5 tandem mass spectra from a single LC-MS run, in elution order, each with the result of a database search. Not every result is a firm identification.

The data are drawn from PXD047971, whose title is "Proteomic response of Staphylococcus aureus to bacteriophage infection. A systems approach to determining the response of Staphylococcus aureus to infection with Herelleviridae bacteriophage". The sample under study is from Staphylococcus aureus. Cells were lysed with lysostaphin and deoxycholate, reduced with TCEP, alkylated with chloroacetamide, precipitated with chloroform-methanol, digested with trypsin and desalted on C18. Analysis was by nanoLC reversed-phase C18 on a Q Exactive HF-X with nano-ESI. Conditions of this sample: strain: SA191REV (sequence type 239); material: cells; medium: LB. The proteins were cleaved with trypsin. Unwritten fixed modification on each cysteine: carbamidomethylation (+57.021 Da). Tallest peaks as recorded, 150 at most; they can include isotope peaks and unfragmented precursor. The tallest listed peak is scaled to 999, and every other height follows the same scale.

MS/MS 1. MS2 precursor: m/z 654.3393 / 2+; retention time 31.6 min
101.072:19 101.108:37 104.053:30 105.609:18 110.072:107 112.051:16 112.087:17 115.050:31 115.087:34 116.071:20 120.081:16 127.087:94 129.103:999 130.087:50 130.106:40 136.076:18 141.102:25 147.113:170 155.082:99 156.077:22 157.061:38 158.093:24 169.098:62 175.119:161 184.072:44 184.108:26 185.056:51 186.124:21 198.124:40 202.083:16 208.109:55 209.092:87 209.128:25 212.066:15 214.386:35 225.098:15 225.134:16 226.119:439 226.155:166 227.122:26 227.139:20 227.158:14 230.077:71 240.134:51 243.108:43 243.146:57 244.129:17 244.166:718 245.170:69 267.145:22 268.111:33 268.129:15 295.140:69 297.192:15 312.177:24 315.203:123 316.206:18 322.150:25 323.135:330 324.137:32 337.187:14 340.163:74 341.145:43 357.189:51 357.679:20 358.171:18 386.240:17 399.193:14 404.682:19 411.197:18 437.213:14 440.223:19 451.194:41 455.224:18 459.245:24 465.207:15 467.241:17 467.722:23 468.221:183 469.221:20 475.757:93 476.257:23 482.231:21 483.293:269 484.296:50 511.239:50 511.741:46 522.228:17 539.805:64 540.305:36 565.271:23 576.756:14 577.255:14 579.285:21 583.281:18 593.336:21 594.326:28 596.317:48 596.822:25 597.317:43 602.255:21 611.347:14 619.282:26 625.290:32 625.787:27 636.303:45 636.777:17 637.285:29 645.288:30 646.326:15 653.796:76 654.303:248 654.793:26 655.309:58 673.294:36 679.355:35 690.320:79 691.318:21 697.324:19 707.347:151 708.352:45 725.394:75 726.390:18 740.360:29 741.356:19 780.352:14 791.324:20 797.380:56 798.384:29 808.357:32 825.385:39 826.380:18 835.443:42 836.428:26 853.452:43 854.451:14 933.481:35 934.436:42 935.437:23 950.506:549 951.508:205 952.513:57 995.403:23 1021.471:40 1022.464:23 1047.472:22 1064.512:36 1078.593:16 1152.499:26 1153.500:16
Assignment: NN[+0.9840]KPQNQPAAPK, tentative, 55%; alternatively N[+0.9840]NKPQNQPAAPK, tentative, 40%
Protein's organism: Staphylococcus aureus
Peak assignments for the first candidate: 147.113 y1, 244.166 y2, 315.203 y3, 386.240 y4, 483.293 y5, 611.347 y6, 725.394 y7, 853.452 y8, 950.506 y9, 475.757 y9++, 1078.593 y10, 539.805 y10++, 230.077 b2, 358.171 b3, 455.224 b4, 583.281 b5, 697.324 b6, 825.385 b7, 1064.512 b10, 129.103 y1-H2O, 130.087 y1-NH3, 226.155 y2-H2O, 227.139 y2-NH3, 297.192 y3-H2O, 594.326 y6-NH3, 836.428 y8-NH3, 933.481 y9-NH3, 467.241 y9-NH3++, 212.066 b2-H2O, 340.163 b3-H2O, 341.145 b3-NH3, 437.213 b4-H2O, 565.271 b5-H2O, 808.357 b7-NH3, 404.682 b7-NH3++, 202.083 a2, 240.134 PAA internal, 337.187 PAAP internal, 411.197 NQPA internal, 468.221 PQNQ internal, 101.072 Q immonium, 101.108 K immonium, 130.106 y1-H2O isotope, 227.158 y2-H2O isotope, 245.170 y2 isotope, 316.206 y3 isotope, 469.221 PQNQ internal isotope, 476.257 y9++ isotope, 484.296 y5 isotope, 540.305 y10++ isotope, 854.451 y8 isotope, 951.508 y9 isotope, 952.513 y9 2nd isotope

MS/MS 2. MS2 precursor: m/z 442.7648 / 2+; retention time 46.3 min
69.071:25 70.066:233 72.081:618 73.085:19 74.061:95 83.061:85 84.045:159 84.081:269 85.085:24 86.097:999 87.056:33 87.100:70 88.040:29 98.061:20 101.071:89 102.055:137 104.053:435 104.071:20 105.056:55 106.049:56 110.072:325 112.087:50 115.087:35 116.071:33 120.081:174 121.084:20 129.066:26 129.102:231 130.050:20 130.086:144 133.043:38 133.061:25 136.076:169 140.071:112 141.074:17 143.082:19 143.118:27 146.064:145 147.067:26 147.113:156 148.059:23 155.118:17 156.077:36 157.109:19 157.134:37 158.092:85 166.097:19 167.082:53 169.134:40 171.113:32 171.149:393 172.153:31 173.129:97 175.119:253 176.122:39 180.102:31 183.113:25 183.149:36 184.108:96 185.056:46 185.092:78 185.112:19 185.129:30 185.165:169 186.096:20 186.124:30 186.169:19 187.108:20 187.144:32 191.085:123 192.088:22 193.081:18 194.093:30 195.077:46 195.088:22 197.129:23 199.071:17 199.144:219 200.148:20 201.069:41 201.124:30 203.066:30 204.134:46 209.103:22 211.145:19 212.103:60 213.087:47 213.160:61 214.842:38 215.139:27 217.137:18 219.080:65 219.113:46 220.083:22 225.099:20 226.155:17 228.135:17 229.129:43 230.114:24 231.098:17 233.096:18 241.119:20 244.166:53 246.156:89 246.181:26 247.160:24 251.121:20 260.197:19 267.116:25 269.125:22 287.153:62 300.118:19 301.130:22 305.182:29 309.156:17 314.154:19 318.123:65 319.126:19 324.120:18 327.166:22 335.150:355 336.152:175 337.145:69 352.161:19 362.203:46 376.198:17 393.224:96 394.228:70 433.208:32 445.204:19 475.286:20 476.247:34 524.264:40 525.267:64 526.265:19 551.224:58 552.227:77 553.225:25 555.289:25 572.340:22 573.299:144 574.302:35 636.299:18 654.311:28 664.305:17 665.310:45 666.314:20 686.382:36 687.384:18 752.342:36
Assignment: VVLPNGTGK, firm, 99%
Cleavages seen: 7 of 8 | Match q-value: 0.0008 | Protein's organism: Staphylococcus aureus
Peak assignments: 147.113 y1, 204.134 y2, 305.182 y3, 362.203 y4, 476.247 y5, 573.299 y6, 287.153 y6++, 686.382 y7, 199.144 b2, 129.102 y1-H2O, 130.086 y1-NH3, 186.124 y2-H2O, 187.108 y2-NH3, 230.114 y5-NH3++, 555.289 y6-H2O, 171.149 a2, 269.125 PNG internal, 70.066 P immonium, 72.081 V immonium, 74.061 T immonium, 84.081 K-NH3 immonium, 86.097 L/I immonium, 87.056 N immonium, 73.085 V immonium isotope, 85.085 K-NH3 immonium isotope, 87.100 L/I immonium isotope, 172.153 a2 isotope, 200.148 b2 isotope, 574.302 y6 isotope, 687.384 y7 isotope

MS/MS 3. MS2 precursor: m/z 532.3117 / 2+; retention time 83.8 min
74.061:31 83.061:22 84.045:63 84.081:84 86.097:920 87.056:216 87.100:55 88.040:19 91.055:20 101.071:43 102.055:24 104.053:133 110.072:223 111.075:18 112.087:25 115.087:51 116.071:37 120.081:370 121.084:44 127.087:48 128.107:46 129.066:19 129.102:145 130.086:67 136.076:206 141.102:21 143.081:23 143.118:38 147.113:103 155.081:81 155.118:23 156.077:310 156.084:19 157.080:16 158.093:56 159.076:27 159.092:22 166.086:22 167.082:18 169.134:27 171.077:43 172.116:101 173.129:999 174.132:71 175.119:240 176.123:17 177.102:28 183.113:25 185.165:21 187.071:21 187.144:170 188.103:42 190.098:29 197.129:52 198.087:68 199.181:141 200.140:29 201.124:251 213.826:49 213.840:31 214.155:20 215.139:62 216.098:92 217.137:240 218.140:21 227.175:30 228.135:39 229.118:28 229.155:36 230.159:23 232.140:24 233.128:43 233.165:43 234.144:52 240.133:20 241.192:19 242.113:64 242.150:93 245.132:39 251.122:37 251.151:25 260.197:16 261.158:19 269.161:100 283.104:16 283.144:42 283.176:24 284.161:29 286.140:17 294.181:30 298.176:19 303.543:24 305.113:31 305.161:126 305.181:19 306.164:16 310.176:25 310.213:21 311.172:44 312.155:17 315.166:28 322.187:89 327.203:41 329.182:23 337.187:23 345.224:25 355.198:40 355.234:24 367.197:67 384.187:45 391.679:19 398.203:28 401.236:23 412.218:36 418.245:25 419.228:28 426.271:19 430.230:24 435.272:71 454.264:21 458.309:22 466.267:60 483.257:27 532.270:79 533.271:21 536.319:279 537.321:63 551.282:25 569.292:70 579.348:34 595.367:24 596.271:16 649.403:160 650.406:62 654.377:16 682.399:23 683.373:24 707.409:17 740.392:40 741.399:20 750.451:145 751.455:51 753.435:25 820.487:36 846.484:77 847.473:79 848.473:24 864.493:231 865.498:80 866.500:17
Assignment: LLPGSLVDIH, good, 90%
Cleavages seen: 7 of 9 | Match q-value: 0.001 | Protein's organism: Staphylococcus aureus
Peak assignments: 156.077 y1, 269.161 y2, 384.187 y3, 483.257 y4, 683.373 y6, 740.392 y7, 419.228 y8++, 227.175 b2, 251.151 y2-H2O, 199.181 a2, 242.113 PGS internal, 355.198 LPGS internal, 454.264 PGSLV internal, 569.292 PGSLVD internal, 86.097 L/I immonium, 88.040 D immonium, 110.072 H immonium, 87.100 L/I immonium isotope, 111.075 H immonium isotope, 157.080 y1 isotope, 741.399 y7 isotope

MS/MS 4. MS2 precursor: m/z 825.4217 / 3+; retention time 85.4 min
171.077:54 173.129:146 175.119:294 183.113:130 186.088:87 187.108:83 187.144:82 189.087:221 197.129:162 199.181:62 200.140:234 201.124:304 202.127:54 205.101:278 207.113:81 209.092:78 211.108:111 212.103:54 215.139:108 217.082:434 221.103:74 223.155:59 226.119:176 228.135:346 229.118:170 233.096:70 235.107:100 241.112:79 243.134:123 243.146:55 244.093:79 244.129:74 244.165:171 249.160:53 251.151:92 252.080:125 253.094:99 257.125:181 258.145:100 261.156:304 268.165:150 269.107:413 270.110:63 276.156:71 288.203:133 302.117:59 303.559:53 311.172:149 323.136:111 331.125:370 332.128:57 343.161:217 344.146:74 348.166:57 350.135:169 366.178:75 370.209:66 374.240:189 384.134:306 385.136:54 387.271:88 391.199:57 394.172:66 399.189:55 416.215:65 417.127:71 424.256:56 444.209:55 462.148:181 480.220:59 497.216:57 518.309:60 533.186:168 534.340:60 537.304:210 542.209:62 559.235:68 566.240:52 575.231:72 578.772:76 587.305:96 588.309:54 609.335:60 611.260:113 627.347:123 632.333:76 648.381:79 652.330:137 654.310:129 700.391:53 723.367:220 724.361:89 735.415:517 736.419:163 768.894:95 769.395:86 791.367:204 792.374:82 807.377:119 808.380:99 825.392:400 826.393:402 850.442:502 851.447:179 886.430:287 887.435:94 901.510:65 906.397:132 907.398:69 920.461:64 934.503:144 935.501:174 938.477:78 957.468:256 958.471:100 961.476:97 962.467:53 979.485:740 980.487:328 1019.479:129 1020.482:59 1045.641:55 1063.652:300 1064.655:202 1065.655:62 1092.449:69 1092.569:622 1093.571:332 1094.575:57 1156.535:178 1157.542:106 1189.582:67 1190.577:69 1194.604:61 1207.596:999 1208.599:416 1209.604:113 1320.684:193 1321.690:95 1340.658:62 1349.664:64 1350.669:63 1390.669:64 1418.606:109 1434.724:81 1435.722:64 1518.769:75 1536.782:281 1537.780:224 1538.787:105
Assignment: MHDLNITIPVAIHLDHGSSFEK, firm, 99%
Cleavages seen: 12 of 21 | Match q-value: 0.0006 | Protein's organism: Staphylococcus aureus
Peak assignments: 276.156 y2, 654.310 y6, 791.367 y7, 906.397 y8, 1019.479 y9, 1156.535 y10, 578.772 y10++, 1340.658 y12, 1536.782 y14, 768.894 y14++, 269.107 b2, 384.134 b3, 497.216 b4, 611.260 b5, 938.477 b8, 258.145 y2-H2O, 1518.769 y14-H2O, 807.377 b7-H2O, 920.461 b8-H2O, 241.112 a2, 270.110 b2 isotope, 385.136 b3 isotope, 769.395 y14++ isotope, 792.374 y7 isotope, 808.380 b7-H2O isotope, 907.398 y8 isotope, 1020.482 y9 isotope, 1157.542 y10 isotope, 1537.780 y14 isotope, 1538.787 y14 2nd isotope

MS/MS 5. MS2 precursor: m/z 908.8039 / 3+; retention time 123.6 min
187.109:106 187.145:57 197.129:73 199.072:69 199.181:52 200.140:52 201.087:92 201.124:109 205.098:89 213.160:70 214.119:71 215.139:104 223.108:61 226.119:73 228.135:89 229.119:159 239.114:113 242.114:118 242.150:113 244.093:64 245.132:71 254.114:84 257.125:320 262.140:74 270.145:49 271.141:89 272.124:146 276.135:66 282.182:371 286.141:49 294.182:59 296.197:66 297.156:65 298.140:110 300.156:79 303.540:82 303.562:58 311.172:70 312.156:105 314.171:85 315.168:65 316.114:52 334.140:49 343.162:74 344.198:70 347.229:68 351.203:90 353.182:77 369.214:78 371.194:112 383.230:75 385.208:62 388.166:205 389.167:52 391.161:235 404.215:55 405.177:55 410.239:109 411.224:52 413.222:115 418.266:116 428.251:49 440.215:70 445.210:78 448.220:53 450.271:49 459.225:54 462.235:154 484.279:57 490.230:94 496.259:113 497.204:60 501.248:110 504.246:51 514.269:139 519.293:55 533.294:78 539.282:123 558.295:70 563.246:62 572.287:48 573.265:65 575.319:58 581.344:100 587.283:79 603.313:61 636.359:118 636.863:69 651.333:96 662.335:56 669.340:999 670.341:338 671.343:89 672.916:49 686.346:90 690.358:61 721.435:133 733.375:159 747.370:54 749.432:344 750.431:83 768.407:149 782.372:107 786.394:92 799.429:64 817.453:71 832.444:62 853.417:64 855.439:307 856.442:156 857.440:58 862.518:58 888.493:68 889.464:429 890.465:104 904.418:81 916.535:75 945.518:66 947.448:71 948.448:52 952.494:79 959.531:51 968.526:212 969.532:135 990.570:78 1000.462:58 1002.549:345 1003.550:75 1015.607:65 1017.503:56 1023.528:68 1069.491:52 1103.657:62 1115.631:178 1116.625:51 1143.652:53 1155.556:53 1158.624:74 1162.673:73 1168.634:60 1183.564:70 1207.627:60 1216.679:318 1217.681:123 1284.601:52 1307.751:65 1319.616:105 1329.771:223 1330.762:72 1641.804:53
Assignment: unidentified